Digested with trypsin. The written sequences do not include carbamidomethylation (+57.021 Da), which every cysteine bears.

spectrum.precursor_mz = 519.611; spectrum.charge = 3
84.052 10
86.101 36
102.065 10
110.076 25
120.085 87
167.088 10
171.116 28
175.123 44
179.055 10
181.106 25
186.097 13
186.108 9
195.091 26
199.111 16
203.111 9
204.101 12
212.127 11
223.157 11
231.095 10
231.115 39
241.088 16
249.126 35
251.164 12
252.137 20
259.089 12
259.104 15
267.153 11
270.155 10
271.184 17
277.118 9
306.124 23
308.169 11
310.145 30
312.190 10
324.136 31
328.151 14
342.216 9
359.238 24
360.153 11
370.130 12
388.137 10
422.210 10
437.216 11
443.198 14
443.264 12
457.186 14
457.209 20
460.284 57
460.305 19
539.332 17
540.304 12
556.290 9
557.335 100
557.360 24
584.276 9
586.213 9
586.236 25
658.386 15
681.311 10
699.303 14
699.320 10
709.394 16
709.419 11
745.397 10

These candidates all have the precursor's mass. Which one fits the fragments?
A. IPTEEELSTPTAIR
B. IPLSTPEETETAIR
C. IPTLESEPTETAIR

A
The b and y ions that match come to 8 for A, 3 for B and 4 for C.

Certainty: 0.99
Peak labels: y1 at 175.123, y2-17 at 271.184, b3 at 312.190, int. PTE at 328.151, y3-17 at 342.216, y3 at 359.238, int. EEE at 388.137, y4-17 at 443.264, int. PTEE at 457.186, y4 at 460.284, y5-18 at 539.332, y5-17 at 540.304, y5 at 557.335, int. PTEEE at 586.236, y6 at 658.386, b6-18 at 681.311, b6 at 699.320, y7 at 745.397